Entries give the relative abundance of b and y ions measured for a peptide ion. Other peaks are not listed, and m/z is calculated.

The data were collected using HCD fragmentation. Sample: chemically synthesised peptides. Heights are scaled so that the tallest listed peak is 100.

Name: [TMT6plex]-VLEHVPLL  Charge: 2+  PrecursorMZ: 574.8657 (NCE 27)
245.186 5 y2
342.239 100 y3
354.716 20 b4²⁺
404.250 24 b5²⁺
441.307 4 y4
442.323 1 b2
452.776 11 b6²⁺
509.318 21 b7²⁺
571.365 7 b3
708.424 30 b4
807.493 97 b5

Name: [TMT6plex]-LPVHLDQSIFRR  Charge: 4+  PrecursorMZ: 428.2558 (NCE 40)
175.119 25 y1
331.220 2 y2
338.721 9 b4²⁺
339.706 3 y5²⁺
343.254 100 b1
391.216 3 y9³⁺
403.735 24 y6²⁺
440.307 23 b2
452.776 4 b6²⁺
461.249 23 y7²⁺
478.288 3 y3
517.791 22 y8²⁺
539.375 40 b3
586.320 6 y9²⁺
591.373 2 y4
678.405 2 y5
684.381 2 y11²⁺
806.463 2 y6

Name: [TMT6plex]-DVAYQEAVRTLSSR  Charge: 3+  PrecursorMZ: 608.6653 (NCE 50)
175.119 57 y1
262.151 10 y2
345.197 100 b1
349.183 9 y3
444.266 67 b2
445.264 20 y8²⁺
462.267 9 y4
515.303 86 b3
563.315 11 y5
678.366 17 b4
740.399 1 y13²⁺
806.425 5 b5
935.467 2 b6
1006.504 1 b7

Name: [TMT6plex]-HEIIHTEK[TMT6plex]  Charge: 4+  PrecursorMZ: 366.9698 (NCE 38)
184.118 28 b1²⁺
248.639 18 b2²⁺
305.182 12 b3²⁺
367.229 74 b1
372.216 17 y4²⁺
376.276 100 y1
430.253 5 b5²⁺
496.272 83 b2
505.318 67 y2
606.366 45 y3
609.356 63 b3
722.440 22 b4
743.425 7 y4

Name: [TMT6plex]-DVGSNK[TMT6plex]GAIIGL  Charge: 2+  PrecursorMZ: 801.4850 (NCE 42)
132.102 1 y1
189.123 2 y2
302.207 1 y3
345.197 59 b1
444.266 14 b2
486.329 2 y5
501.287 9 b3
530.314 10 b6²⁺
558.824 50 b7²⁺
588.319 8 b4
594.343 100 b8²⁺
629.390 1 y11²⁺
650.885 31 b9²⁺
702.362 9 b5
707.427 6 b10²⁺
735.938 3 b11²⁺
900.608 2 y7
1101.683 1 y9
1116.641 6 b7
1158.704 2 y10
1187.678 2 b8
1257.773 3 y11

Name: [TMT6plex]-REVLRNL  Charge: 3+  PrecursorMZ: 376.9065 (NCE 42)
132.102 15 y1
193.639 63 b1²⁺
246.145 8 y2
258.161 100 b2²⁺
307.695 67 b3²⁺
364.237 43 b4²⁺
402.246 92 y3
515.330 54 y4
614.382 28 b3
727.466 11 b4
743.441 17 y6

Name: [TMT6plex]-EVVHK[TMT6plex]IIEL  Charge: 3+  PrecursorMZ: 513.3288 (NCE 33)
132.102 8 y1
261.145 8 y2
347.708 100 b4²⁺
359.213 8 b1
374.229 4 y3
458.281 20 b2
491.318 4 y6²⁺
526.337 92 b5²⁺
557.350 48 b3
582.879 52 b6²⁺
639.421 20 b7²⁺
703.942 12 b8²⁺
844.570 8 y5